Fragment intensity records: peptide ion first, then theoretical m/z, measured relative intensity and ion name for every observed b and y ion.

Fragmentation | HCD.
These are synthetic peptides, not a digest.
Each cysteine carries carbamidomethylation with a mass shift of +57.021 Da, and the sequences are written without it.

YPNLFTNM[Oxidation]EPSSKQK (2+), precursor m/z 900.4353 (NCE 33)
147.113	19	y1
261.123	43	b2
275.171	21	y2
375.166	50	b3
403.266	15	y3
488.250	24	b4
490.298	21	y4
635.319	18	b5
674.383	100	y6
713.356	17	y12(2+)
818.904	29	y14(2+)
950.461	27	y8
1126.487	20	b9
1165.552	34	y10
1312.620	54	y11

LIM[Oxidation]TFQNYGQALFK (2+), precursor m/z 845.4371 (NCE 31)
147.113	46	y1
227.175	58	b2
294.181	78	y2
374.211	73	b3
407.265	25	y3
475.258	21	b4
478.302	47	y4
606.361	12	y5
663.382	82	y6
732.353	15	y12(2+)
750.385	15	b6
826.446	55	y7
864.428	4	b7
940.489	94	y8
1068.547	85	y9
1215.616	70	y10
1283.609	5	b11
1316.663	100	y11
1463.699	22	y12

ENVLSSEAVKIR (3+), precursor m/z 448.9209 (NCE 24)
175.119	2	y1
244.093	7	b2
343.161	2	b3
358.227	2	y6(2+)
401.743	16	y7(2+)
416.298	5	y3
445.259	100	y8(2+)
501.801	57	y9(2+)
515.366	5	y4
551.335	19	y10(2+)
586.404	5	y5
608.356	2	y11(2+)
715.446	2	y6
802.478	4	y7
889.510	6	y8

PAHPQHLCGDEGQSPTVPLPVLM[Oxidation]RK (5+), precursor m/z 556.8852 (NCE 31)
147.113	10	y1
169.097	8	b2
282.170	3	y4(2+)
306.156	32	b3
323.869	8	y8(3+)
334.667	7	b6(2+)
371.835	7	b10(3+)
380.231	73	y6(2+)
391.209	4	b7(2+)
414.849	8	b11(3+)
422.925	68	y11(3+)
433.856	10	b12(3+)
436.773	4	y7(2+)
450.249	5	y3
451.936	6	y12(3+)
471.224	10	b8(2+)
476.542	2	b13(3+)
485.299	100	y8(2+)
499.735	4	b9(2+)
505.553	8	b14(3+)
531.267	8	b5
534.834	22	y9(2+)
557.248	62	b10(2+)
563.333	20	y4
585.357	16	y10(2+)
621.770	62	b11(2+)
633.884	92	y11(2+)
650.280	77	b12(2+)
662.402	9	y5
668.326	14	b6
677.400	20	y12(2+)
714.310	58	b13(2+)
757.826	16	b14(2+)
759.455	60	y6
781.410	15	b7
969.591	66	y8
1068.660	4	y9
1299.553	5	b12

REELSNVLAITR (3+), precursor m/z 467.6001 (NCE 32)
175.119	16	y1
230.648	1	y4(2+)
276.167	9	y2
286.151	2	b2
287.190	2	y5(2+)
308.158	3	b5(2+)
365.180	1	b6(2+)
389.251	27	y3
414.714	4	b7(2+)
415.194	15	b3
460.288	100	y4
528.278	16	b4
563.317	1	b10(2+)
573.372	69	y5
615.310	11	b5
672.440	6	y6
729.353	84	b6
786.483	2	y7
828.421	28	b7
941.505	1	b8
1012.542	1	b9

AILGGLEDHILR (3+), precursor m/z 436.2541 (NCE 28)
175.119	27	y1
185.128	31	b2
288.203	10	y2
298.213	5	b3
391.711	4	y6(2+)
401.287	8	y3
448.253	10	y7(2+)
476.764	27	y8(2+)
505.275	94	y9(2+)
538.346	11	y4
561.817	100	y10(2+)
653.373	15	y5
654.382	5	b7
782.416	17	y6
1009.543	9	y9

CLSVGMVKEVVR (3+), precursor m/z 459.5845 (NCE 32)
175.119	29	y1
274.122	15	b2
274.187	7	y2
315.700	10	y5(2+)
361.154	11	b3
365.235	12	y6(2+)
373.256	20	y3
430.755	11	y7(2+)
459.265	96	y8(2+)
502.298	55	y4
508.800	27	y9(2+)
517.244	2	b5
552.316	100	y10(2+)
608.858	16	y11(2+)
630.393	67	y5
729.462	41	y6
860.502	8	y7
917.524	54	y8
1016.592	3	y9

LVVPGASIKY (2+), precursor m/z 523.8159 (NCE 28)
182.081	3	y1
213.160	100	b2
310.176	4	y2
312.228	18	b3
368.205	41	y7(2+)
409.281	1	b4
417.740	27	y8(2+)
423.260	1	y3
510.292	1	y4
537.340	1	b6
581.329	1	y5
624.372	1	b7
638.351	5	y6
735.404	95	y7
737.456	1	b8
834.472	30	y8
865.551	1	b9
933.540	2	y9

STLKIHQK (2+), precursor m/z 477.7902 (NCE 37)
147.113	100	y1
189.087	54	b2
275.171	21	y2
327.208	25	y5(2+)
383.750	24	y6(2+)
412.230	93	y3
430.266	24	b4
434.274	12	y7(2+)
525.314	83	y4
543.350	26	b5
653.409	61	y5
680.409	24	b6
766.493	36	y6